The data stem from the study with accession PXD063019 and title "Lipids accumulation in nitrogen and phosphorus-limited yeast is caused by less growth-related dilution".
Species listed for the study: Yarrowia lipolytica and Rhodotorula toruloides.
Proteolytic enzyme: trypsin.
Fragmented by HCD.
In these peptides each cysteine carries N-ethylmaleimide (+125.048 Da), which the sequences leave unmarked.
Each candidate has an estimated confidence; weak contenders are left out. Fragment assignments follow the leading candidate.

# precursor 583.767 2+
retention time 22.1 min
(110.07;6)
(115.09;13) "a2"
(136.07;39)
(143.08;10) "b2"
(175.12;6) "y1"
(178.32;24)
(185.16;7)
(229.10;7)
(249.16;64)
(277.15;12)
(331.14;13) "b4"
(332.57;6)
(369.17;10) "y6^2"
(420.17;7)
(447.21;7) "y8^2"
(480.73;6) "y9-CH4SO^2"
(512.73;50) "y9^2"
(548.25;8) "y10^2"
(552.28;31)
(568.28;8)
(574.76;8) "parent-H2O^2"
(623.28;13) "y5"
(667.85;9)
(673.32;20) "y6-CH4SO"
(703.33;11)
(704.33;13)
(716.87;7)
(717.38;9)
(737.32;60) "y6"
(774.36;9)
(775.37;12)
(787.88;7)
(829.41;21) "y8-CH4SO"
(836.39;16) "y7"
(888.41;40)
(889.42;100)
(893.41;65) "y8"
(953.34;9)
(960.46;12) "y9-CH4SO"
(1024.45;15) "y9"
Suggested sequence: AAMGVNM[Oxidation]ETAR
Chance of being right: 99%
Modifications: oxidation on M7; Explained intensity: 45%; Backbone bonds with an ion: 7 of 10; Precursor neutral mass: 1165.519 Da; Termini: one end was not made by the enzyme